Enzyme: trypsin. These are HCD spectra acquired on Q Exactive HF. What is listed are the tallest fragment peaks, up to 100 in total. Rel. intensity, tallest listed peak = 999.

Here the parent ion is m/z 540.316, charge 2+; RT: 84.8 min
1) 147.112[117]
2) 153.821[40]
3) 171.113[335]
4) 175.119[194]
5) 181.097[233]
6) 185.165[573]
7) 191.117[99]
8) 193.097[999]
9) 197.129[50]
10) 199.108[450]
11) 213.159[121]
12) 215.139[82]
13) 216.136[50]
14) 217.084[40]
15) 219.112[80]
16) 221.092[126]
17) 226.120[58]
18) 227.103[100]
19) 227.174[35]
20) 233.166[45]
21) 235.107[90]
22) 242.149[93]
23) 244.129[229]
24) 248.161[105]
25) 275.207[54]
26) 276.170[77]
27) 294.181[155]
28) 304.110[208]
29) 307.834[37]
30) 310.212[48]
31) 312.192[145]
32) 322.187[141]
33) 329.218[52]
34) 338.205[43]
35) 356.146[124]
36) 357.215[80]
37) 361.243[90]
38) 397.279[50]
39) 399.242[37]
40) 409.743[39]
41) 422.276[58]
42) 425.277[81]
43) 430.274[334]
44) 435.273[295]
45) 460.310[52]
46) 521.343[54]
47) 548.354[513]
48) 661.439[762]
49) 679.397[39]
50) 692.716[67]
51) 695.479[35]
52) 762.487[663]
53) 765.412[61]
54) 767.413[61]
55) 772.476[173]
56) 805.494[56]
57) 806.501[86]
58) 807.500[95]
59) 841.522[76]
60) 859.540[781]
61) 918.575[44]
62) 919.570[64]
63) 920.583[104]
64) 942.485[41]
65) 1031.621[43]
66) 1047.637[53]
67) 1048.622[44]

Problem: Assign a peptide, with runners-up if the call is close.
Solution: GYPTLLLFR [0.99]

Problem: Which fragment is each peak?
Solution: 171.11 [int(PT-CO)], 175.12 [y1], 181.10 [int(PT-H2O)], 193.10 [a2], 197.13 [int(TL-H2O)], 199.11 [int(PT)], 215.14 [int(TL)], 221.09 [b2], 227.17 [int(LL)], 294.18 [int(PTL-H2O)], 312.19 [int(PTL)], 322.19 [y2], 425.28 [int(PTLL)], 430.27 [y7++], 435.27 [y3], 548.35 [y4], 661.44 [y5], 762.49 [y6], 841.52 [y7-H2O], 859.54 [y7]
Probably co-isolated: VISGVLQLGNIVFKK (3+, m/z 539.00): 147.11 [y1], 213.16 [b2], 275.21 [y2], 357.22 [b4], 422.28 [y3], 521.34 [y4], 805.49 [y7], 918.58 [y8]